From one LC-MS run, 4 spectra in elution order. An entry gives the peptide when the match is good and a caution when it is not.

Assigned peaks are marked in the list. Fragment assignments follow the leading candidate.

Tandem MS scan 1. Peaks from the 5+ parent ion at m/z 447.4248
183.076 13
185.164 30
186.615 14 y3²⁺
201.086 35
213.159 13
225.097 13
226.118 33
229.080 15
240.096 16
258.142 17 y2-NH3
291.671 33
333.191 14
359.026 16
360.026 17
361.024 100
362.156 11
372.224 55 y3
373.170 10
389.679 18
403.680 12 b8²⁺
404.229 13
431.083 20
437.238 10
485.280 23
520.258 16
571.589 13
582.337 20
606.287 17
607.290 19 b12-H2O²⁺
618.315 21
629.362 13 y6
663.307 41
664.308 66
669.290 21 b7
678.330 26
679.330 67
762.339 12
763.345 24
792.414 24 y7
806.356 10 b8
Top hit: GSGKDSHHPARTAHYGSLPQK via the M+2 peak (prob. 80%); alternatively other (prob. 20%)
Neutral mass: 2232.088 Da (M+2 peak)

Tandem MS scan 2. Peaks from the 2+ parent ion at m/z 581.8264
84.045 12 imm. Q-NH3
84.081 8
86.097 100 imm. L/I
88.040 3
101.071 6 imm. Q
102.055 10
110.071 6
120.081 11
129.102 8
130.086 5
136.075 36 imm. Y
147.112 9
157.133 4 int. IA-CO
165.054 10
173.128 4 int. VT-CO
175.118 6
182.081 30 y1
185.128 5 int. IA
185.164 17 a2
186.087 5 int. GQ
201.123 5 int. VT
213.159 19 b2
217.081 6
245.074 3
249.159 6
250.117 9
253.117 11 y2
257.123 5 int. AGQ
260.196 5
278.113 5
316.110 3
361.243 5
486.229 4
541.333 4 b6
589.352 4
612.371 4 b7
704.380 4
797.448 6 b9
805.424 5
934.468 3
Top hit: VLVTGAAGQIAY (prob. 99%)
Precursor error: -1.0 ppm
Matched intensity: 66%
Bonds covered: 6 of 11
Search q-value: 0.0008
Neutral mass: 1161.638 Da

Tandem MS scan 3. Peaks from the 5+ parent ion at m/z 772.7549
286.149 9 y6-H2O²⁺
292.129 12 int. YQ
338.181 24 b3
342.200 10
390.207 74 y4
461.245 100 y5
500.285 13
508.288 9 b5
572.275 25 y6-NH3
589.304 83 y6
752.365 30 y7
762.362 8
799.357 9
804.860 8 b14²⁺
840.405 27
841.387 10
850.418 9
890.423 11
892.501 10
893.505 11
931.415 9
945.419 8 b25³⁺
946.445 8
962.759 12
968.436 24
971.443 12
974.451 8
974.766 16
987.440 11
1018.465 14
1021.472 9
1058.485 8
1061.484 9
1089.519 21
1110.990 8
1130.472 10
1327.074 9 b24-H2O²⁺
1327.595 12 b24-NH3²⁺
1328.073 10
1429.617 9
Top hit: LHSLGPEDEGVYHC[+71.0371]APSAWVQHADYSWYQAGSAR via the M+1 peak (prob. 90%)
Matched intensity: 56%
Bonds covered: 8 of 33
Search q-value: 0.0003
Neutral mass: 3858.738 Da (M+1 peak)

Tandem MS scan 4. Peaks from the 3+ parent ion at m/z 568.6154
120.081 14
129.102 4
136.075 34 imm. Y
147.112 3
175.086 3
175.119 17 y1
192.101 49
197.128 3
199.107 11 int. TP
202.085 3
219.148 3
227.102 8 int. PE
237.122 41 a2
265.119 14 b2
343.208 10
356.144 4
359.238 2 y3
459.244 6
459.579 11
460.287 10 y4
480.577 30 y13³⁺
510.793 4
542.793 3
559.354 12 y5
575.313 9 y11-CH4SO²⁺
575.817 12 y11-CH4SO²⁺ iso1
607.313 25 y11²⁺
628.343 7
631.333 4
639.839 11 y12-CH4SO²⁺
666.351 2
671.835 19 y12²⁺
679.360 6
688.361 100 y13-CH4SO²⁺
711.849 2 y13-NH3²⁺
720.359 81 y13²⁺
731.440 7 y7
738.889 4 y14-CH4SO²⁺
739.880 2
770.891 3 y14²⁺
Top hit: YTPEEIAM[+15.9949]ATVTALR + a sodium ion in place of a proton (+21.982 Da) (site open) (prob. 90%)
Neutral mass: 1702.824 Da

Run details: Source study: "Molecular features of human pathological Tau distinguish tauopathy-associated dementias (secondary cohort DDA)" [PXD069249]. Sample organism: Homo sapiens. Pathological Tau was isolated from post-mortem brain tissue of people with different tauopathies to find disease-specific molecular features. This subset compares progressive supranuclear palsy, corticobasal degeneration and Pick's disease in one brain region (Brodmann area 39). Sample conditions: material: brain tissue, Brodmann area 39; extract: sarkosyl-insoluble fraction; clinical group: progressive supranuclear palsy. The peptides result from digestion with trypsin. Run on Q Exactive HF, fragmented with HCD.